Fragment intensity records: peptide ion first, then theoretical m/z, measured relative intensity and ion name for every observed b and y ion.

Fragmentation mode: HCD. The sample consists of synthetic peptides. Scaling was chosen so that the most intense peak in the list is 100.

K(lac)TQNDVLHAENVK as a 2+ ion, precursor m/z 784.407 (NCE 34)
x 147.1128 abundance 94 label y1
x 302.1711 abundance 54 label b2
x 360.2242 abundance 32 label y3
x 489.2667 abundance 41 label y4
x 560.3038 abundance 68 label y5
x 659.2995 abundance 23 label b5
x 684.3493 abundance 22 label y12^2
x 697.3628 abundance 100 label y6
x 758.3679 abundance 25 label b6
x 810.4468 abundance 74 label y7
x 909.5153 abundance 42 label y8
x 1138.5851 abundance 61 label y10
x 1266.6437 abundance 33 label y11
x 1322.6335 abundance 33 label b11
x 1367.6914 abundance 30 label y12

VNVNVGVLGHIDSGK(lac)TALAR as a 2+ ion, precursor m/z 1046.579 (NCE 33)
x 175.1190 abundance 22 label y1
x 214.1186 abundance 76 label b2
x 246.1561 abundance 8 label y2
x 313.1870 abundance 30 label b3
x 359.2401 abundance 6 label y3
x 427.2299 abundance 32 label b4
x 430.2773 abundance 8 label y4
x 526.2984 abundance 16 label b5
x 531.3250 abundance 9 label y5
x 583.3198 abundance 14 label b6
x 620.8359 abundance 5 label y11^2
x 649.3466 abundance 11 label y12^2
x 682.3882 abundance 9 label b7
x 705.8886 abundance 11 label y13^2
x 783.9335 abundance 19 label y15^2
x 788.4625 abundance 10 label y7
x 833.4678 abundance 12 label y16^2
x 875.4945 abundance 55 label y8
x 890.4892 abundance 15 label y17^2
x 940.0234 abundance 4 label y18^2
x 989.5527 abundance 11 label b10
x 990.5214 abundance 54 label y9
x 997.0449 abundance 7 label y19^2
x 1103.6055 abundance 44 label y10
x 1217.6637 abundance 5 label b12
x 1240.6644 abundance 27 label y11
x 1297.6859 abundance 100 label y12
x 1410.7699 abundance 70 label y13
x 1509.8384 abundance 14 label y14
x 1566.8599 abundance 77 label y15
x 1665.9282 abundance 10 label y16
x 1779.9712 abundance 7 label y17

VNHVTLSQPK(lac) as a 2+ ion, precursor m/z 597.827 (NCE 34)
x 110.0706 abundance 15 label imm H
x 214.1186 abundance 3 label b2
x 219.1339 abundance 19 label y1
x 316.1867 abundance 100 label y2
x 351.1775 abundance 18 label b3
x 373.2082 abundance 1 label y6^2
x 440.2378 abundance 2 label b8^2
x 450.2459 abundance 11 label b4
x 551.2936 abundance 7 label b5
x 664.3777 abundance 6 label b6
x 751.4097 abundance 4 label b7
x 879.4683 abundance 5 label b8

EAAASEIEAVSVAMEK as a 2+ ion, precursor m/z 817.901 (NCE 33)
x 147.1128 abundance 32 label y1
x 201.0870 abundance 62 label b2
x 272.1241 abundance 75 label b3
x 276.1554 abundance 17 label y2
x 343.1612 abundance 13 label b4
x 407.1959 abundance 32 label y3
x 430.1932 abundance 12 label b5
x 478.2330 abundance 66 label y4
x 559.2358 abundance 15 label b6
x 577.3014 abundance 18 label y5
x 664.3334 abundance 85 label y6
x 763.4019 abundance 38 label y7
x 834.4390 abundance 56 label y8
x 963.4816 abundance 100 label y9
x 1076.5657 abundance 71 label y10
x 1205.6083 abundance 43 label y11
x 1292.6403 abundance 74 label y12
x 1363.6774 abundance 20 label y13
x 1434.7145 abundance 10 label y14

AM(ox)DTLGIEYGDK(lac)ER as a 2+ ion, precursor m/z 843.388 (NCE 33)
x 175.1190 abundance 24 label y1
x 219.0798 abundance 17 label b2
x 304.1616 abundance 7 label y2
x 334.1067 abundance 11 label b3
x 435.1544 abundance 15 label b4
x 504.2776 abundance 24 label y3
x 541.2617 abundance 4 label y8^2
x 626.3144 abundance 6 label y10^2
x 676.3260 abundance 17 label y5
x 839.3893 abundance 37 label y6
x 968.4319 abundance 56 label y7
x 1081.5160 abundance 21 label y8
x 1138.5375 abundance 100 label y9
x 1251.6216 abundance 29 label y10
x 1352.6692 abundance 12 label y11
x 1467.6962 abundance 22 label y12

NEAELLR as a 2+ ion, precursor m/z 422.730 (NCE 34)
x 175.1190 abundance 100 label y1
x 244.0928 abundance 16 label b2
x 288.2030 abundance 3 label y2
x 315.1299 abundance 7 label b3
x 530.3297 abundance 12 label y4
x 601.3668 abundance 55 label y5
x 730.4094 abundance 21 label y6

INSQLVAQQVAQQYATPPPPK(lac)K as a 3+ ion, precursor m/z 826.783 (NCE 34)
x 147.1128 abundance 7 label y1
x 228.1343 abundance 13 label b2
x 315.1663 abundance 3 label b3
x 319.6972 abundance 8 label y5^2
x 347.2289 abundance 6 label y2
x 368.2236 abundance 9 label y6^2
x 443.2249 abundance 15 label b4
x 444.2816 abundance 15 label y3
x 541.3344 abundance 50 label y4
x 556.3090 abundance 9 label b5
x 638.3872 abundance 45 label y5
x 655.3774 abundance 10 label b6
x 735.4399 abundance 100 label y6
x 836.4876 abundance 12 label y7
x 854.4730 abundance 5 label b8
x 907.5247 abundance 12 label y8
x 982.5316 abundance 5 label b9
x 1070.5880 abundance 14 label y9
x 1081.6000 abundance 3 label b10
x 1198.6466 abundance 5 label y10

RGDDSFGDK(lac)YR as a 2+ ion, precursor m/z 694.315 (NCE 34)
x 175.1190 abundance 100 label y1
x 214.1299 abundance 3 label b2
x 329.1568 abundance 24 label b3
x 338.1823 abundance 5 label y2
x 444.1837 abundance 47 label b4
x 531.2158 abundance 6 label b5
x 538.2984 abundance 56 label y3
x 710.3468 abundance 6 label y5
x 850.3326 abundance 60 label b8
x 944.4472 abundance 53 label y7
x 1050.4487 abundance 17 label b9
x 1059.4741 abundance 24 label y8
x 1174.5011 abundance 4 label y9
x 1213.5120 abundance 16 label b10
x 1231.5226 abundance 17 label y10